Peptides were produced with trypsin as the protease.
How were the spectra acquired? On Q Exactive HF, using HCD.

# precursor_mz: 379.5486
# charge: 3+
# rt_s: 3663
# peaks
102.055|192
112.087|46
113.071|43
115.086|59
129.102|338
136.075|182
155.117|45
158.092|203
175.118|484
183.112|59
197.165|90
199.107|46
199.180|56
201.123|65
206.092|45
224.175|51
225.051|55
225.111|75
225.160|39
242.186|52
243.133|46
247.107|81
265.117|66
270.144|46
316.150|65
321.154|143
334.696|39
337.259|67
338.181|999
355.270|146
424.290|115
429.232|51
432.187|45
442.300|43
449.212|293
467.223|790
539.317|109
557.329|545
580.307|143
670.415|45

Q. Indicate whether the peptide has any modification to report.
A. None to report.

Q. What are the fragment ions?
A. 102.055 Imm-E, 112.087 Imm-R-NH3, 136.075 Imm-Y, 158.092 y1-NH3, 175.118 y1, 183.112 internal LS-H2O, 201.123 internal LS, 224.175 b2-H2O, 225.111 y3-H2O++, 225.160 b2-NH3, 242.186 b2, 243.133 internal LE, 316.150 internal LSD, 321.154 y2-NH3, 337.259 b3-H2O, 338.181 y2, 355.270 b3, 424.290 b4-H2O, 429.232 internal LLSD, 442.300 b4, 449.212 y3-H2O, 467.223 y3, 539.317 b5-H2O, 557.329 b5, 580.307 y4, 670.415 b6

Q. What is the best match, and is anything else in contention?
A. KLLSDLEYR (99%)

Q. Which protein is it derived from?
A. UPF0603 protein At1g54780, chloroplastic (At1g54780, Q9ZVL6, Arabidopsis thaliana), residues 117 to 125.